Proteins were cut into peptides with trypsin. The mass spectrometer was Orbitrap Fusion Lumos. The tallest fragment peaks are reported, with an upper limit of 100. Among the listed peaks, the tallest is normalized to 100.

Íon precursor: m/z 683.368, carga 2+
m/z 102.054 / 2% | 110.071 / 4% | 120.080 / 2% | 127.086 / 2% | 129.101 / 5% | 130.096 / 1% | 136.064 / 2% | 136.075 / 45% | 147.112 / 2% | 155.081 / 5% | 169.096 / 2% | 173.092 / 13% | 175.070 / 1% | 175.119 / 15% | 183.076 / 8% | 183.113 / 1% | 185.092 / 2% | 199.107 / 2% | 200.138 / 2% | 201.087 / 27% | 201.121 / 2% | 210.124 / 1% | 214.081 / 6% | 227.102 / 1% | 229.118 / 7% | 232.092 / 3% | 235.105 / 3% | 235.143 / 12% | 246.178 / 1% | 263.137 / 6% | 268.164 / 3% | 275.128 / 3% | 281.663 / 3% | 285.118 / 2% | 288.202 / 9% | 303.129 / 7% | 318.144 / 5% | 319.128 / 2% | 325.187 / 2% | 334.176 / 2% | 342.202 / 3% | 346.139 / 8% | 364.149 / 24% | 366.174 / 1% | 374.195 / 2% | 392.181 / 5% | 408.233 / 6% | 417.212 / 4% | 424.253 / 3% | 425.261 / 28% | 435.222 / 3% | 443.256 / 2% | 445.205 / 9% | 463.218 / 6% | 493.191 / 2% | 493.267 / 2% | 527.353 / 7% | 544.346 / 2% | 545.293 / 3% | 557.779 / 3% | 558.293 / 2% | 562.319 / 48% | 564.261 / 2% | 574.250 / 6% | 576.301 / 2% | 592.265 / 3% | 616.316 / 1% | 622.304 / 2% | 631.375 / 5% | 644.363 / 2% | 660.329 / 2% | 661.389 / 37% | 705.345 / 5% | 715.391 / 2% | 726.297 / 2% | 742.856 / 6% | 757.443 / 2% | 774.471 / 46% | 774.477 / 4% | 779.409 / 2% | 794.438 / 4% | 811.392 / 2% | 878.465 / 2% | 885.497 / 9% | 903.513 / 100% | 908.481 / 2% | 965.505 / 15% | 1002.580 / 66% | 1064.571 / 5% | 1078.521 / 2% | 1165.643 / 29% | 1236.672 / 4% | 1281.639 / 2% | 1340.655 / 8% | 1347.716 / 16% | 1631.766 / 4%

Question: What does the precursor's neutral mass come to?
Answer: 1364.721 Da, found by subtracting 1.00728 from the m/z and multiplying the difference by 2.

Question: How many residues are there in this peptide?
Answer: The peptide has 11 residues.

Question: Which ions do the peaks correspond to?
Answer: 175.119 [y1], 288.202 [y2], 425.261 [y3], 562.319 [y4], 661.389 [y5], 774.471 [y6], 903.513 [y7], 1002.580 [y8], 1165.643 [y9], 1236.672 [y10], 201.087 [b2], 364.149 [b3], 463.218 [b4], 592.265 [b5], 705.345 [b6], 1078.521 [b9], 408.233 [y3-NH3], 545.293 [y4-NH3], 644.363 [y5-NH3], 757.443 [y6-NH3], 885.497 [y7-H2O], 443.256 [y7-H2O++], 183.076 [b2-H2O], 346.139 [b3-H2O], 445.205 [b4-H2O], 574.250 [b5-H2O], 102.054 [a1], 173.092 [a2], 435.222 [a4], 564.261 [a5], 201.121 [internal VE-CO], 229.118 [internal VE], 235.105 [internal AY], 235.143 [internal YV-CO], 263.137 [internal YV], 334.176 [internal AYV], 342.202 [internal VEL], 374.195 [internal VHH], 392.181 [internal YVE], 110.071 [H immonium], 136.075 [Y immonium]

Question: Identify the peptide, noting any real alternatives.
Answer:
1. EAYVELVHHIR (confident)

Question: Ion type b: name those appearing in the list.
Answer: b2, b3, b4, b5, b6 and b9.

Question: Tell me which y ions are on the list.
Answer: y1, y2, y3, y4, y5, y6, y7, y8, y9 and y10.

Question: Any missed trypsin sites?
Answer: Zero.

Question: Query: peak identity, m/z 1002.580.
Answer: Ion y8 is the peak at m/z 1002.580: the last 8 residues (VELVHHIR), charge 1+.